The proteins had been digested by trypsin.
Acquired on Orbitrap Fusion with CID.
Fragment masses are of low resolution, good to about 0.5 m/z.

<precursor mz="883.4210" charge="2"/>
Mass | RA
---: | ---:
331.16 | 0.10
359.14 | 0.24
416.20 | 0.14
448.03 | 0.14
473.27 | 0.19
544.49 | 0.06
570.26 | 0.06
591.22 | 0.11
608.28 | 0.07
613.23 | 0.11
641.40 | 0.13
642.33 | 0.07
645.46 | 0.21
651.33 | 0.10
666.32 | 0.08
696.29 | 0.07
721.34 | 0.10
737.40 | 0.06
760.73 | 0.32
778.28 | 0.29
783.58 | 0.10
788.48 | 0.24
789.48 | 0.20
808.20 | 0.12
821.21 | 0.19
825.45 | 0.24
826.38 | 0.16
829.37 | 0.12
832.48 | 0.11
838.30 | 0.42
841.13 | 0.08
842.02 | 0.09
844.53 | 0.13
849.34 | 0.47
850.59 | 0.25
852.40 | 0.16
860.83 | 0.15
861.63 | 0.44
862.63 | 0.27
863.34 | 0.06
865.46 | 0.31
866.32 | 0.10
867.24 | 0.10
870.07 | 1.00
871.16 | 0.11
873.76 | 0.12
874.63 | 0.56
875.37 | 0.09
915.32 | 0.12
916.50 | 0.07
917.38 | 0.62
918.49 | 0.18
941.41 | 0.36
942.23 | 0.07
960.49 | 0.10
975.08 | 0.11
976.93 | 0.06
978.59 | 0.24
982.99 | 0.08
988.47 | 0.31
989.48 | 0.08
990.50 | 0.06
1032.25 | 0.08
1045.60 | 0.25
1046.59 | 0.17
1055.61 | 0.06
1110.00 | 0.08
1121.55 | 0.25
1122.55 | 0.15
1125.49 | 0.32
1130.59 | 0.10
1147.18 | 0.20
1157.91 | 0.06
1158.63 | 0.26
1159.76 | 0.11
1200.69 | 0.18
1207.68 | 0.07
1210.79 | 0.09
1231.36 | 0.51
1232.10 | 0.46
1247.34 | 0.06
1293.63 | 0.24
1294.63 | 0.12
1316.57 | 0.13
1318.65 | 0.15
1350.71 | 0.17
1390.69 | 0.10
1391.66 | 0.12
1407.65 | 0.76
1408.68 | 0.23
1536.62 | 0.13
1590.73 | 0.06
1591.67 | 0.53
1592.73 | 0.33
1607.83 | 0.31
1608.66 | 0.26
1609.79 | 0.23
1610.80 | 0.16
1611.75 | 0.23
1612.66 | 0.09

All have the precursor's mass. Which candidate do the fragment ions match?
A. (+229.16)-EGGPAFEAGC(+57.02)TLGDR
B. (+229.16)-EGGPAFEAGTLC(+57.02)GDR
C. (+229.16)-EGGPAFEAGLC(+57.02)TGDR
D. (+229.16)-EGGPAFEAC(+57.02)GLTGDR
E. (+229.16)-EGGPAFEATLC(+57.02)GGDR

C, namely (+229.16)-EGGPAFEAGLC(+57.02)TGDR.

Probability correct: 99%
Marked peaks: a1+ = 331.16; b1+ = 359.14; b2+ = 416.20; b3+ = 473.27; b4+ = 570.26; y5-NH3+ = 591.22; y5+ = 608.28; b5+ = 641.40; b5+ isotope = 642.33; y6+ = 721.34; y7+ = 778.28; b6+ = 788.48; y8+ = 849.34; p-H2O++ = 874.63; b7+ = 917.38; b7+ isotope = 918.49; a8+ or y9-H2O+ = 960.49; b8+ = 988.47; b8+ isotope = 989.48; b9+ = 1045.60; b9+ isotope = 1046.59; y10+ = 1125.49; a10+ = 1130.59; b10+ = 1158.63; b10+ isotope = 1159.76; y12+ = 1293.63; y12+ isotope = 1294.63; b11+ = 1318.65; y13+ = 1350.71; a12+ = 1391.66; y14+ = 1407.65; y14+ isotope = 1408.68; b14+ = 1591.67; b14+ isotope = 1592.73